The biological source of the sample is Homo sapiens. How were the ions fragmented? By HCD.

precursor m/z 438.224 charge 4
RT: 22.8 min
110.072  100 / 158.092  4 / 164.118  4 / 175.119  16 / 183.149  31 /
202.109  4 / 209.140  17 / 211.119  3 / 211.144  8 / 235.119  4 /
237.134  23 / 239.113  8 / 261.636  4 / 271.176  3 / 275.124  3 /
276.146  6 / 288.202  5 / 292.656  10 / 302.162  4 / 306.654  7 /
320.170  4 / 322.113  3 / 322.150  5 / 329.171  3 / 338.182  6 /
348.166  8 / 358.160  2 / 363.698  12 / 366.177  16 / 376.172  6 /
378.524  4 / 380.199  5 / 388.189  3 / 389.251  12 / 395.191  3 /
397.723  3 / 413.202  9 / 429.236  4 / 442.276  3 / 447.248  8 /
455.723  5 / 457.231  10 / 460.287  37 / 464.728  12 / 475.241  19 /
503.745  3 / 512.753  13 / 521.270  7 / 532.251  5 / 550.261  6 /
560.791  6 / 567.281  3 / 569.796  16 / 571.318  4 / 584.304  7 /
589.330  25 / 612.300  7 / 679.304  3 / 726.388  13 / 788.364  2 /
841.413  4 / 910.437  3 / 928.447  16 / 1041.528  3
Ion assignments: y1 +R (175.119); y2 +L (288.202); y3 +T (389.251); y4 +A (460.287); y5 +E (589.330); y6 +H (726.388); y6^2 (363.698); y7 +D (841.413); y8 +S (928.447); y8^2 (464.728); y9 +L (1041.528); y9^2 (521.270); y10^2 +P (569.796); y10^3 (380.199); b2 +HV (237.134); b3 +T (338.182); b4 +H (475.241); b5 +H (612.300); b5^2 (306.654); b9^2 (512.753); y1-NH3 (158.092); y2-NH3 (271.176); y4-H2O (442.276); y5-H2O (571.318); y8-H2O (910.437); y8-H2O^2 (455.723); y10-H2O^2 (560.791); b3-H2O (320.170); b4-H2O (457.231); b9-H2O^2 (503.745); a2 (209.140); a4 (447.248); a5 (584.304); int PL-CO (183.149); int TH-CO (211.119); int PL (211.144); int HP (235.119); int TH (239.113); int HH (275.124); int THH-H2O (358.160); int THH (376.172); int PLSD (413.202); int PLSDH (550.261); int PLSDHE (679.304); imm. H (110.072)
Candidate: HVTHHPLSDHEATLR (50%); or HVTHHPISDHEATLR (50%)
Mass alone cannot separate the I and L versions.